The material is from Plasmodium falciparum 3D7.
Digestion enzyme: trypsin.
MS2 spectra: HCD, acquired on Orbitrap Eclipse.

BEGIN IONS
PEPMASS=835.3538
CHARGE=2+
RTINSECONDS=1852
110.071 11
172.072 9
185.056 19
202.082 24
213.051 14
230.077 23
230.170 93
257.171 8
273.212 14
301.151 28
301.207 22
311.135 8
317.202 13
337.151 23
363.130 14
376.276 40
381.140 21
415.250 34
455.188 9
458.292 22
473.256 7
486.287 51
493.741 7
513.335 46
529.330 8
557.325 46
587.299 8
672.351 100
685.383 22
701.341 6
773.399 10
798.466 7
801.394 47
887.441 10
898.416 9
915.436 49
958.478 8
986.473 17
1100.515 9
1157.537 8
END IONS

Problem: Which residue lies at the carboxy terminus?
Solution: Asparagine, i.e. N.

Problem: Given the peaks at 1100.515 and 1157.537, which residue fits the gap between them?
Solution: That is a gap of 57.022, so it matches glycine (G) (residue mass 57.021).

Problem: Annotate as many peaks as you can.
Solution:
  172.07 internal NG
  202.08 y2-H3PO4
  230.17 whole tag
  273.21 a1
  301.15 y3-H3PO4
  301.21 b1
  415.25 b2
  458.29 a3
  486.29 b3
  529.33 a4
  557.33 b4
  672.35 b5
  773.40 a6
  801.39 b6
  887.44 a7
  898.42 b7-NH3
  915.44 b7
  958.48 a8
  986.47 b8
  1100.52 b9
  1157.54 b10

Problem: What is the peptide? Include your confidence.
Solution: (+229.16)-ANAADENANGNVS(+79.97)N
Reliability: very strong